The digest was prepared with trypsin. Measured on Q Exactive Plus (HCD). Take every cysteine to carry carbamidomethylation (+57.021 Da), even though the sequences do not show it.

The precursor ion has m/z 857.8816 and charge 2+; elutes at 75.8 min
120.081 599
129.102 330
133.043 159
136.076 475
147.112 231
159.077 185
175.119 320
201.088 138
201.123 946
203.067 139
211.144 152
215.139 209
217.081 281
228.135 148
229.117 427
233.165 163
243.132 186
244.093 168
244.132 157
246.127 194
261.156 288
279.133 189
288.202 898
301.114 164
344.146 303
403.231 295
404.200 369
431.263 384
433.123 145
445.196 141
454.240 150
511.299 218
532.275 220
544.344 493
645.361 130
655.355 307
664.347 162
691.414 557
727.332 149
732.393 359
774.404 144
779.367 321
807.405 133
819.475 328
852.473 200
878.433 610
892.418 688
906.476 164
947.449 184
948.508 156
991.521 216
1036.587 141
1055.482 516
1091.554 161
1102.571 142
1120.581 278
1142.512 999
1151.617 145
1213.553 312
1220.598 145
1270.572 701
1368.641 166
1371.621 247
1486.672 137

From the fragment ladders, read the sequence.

Neutral precursor mass: 1713.749 Da, from m/z 857.8816 at charge 2+.

y ladder from the C-terminus, baseline water + proton = 19.018:
y1 175.119: +156.101 = R
y2 288.202: +113.083 = L/I
y3 403.231: +115.029 = D
y4 532.275: +129.044 = E
y5 645.361: +113.086 = L/I
y6 732.393: +87.032 = S
y7 892.418: +160.025 = C(+57.02)
y8 1055.482: +163.064 = Y
y9 1142.512: +87.030 = S
y10 1213.553: +71.041 = A
y11 1270.572: +57.019 = G
y12 1371.621: +101.049 = T
The last y ion falls 343.13 short of MH+, which corresponds to a stretch that the mass alone does not identify

Starting from a proton (1.007), the b series reads from the N-terminus:
b2 229.117: +228.110 = a mass that would fit D + L/I, or E + V, or M + P
b3 344.146: +115.029 = D
b4 445.196: +101.050 = T

From these steps alone: (228.110 Da)DTGASYCSLEDLR. Read L as L or I.

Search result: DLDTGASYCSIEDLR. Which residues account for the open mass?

- DL: calculated 228.111, observed 228.110
Peptide mass: 1713.752 Da (calculated).

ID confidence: almost certain, 99%
Peak annotations: 133.043: imm(C(cam)), 136.076: imm(Y), 159.077: TG internal, 175.119: y1, 201.123: a2, 215.139: IE-CO internal, 217.081: DT internal, 229.117: b2, 243.132: IE internal, 288.202: y2, 344.146: b3, 403.231: y3, 445.196: b4, 532.275: y4, 645.361: y5, 732.393: y6, 892.418: y7, 1055.482: y8, 1142.512: y9, 1213.553: y10, 1270.572: y11, 1371.621: y12, 1486.672: y13